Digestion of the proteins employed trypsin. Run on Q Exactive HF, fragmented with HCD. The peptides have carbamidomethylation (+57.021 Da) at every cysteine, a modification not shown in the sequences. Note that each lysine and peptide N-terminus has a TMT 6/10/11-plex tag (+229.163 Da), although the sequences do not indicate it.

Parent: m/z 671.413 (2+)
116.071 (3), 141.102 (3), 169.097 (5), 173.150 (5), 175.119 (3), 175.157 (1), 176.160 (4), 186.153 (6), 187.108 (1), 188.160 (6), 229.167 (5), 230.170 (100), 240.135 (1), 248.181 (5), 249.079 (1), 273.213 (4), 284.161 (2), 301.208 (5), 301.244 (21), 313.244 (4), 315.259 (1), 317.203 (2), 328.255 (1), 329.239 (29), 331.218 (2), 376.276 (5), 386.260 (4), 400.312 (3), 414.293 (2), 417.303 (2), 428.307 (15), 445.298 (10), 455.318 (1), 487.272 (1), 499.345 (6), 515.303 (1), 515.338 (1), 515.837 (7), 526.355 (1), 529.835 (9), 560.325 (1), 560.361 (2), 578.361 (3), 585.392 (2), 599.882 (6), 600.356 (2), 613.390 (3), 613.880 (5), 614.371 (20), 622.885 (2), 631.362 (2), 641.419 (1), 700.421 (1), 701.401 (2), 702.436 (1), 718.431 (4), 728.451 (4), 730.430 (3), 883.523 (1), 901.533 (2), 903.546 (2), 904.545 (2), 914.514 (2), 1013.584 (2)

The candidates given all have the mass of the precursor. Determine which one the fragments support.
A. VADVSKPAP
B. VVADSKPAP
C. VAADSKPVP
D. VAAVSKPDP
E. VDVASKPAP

B - VVADSKPAP.

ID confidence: 99%
Peak assignments:
| m/z | ion |
|---|---|
| 116.071 | y1 |
| 187.108 | y2 |
| 284.161 | y3 |
| 641.419 | y4 |
| 728.451 | y5 |
| 914.514 | y7 |
| 1013.584 | y8 |
| 329.239 | b1 |
| 428.307 | b2 |
| 499.345 | b3 |
| 614.371 | b4 |
| 701.401 | b5 |
| 529.835 | b6(2+) |
| 578.361 | b7(2+) |
| 613.880 | b8(2+) |
| 169.097 | y2-H2O |
| 301.244 | a1 |
| 400.312 | a2 |
| 526.355 | int KPA |
| 560.325 | int DSK |
| 613.390 | int SKPA |
| 631.362 | int ADSK |
| 230.170 | whole tag |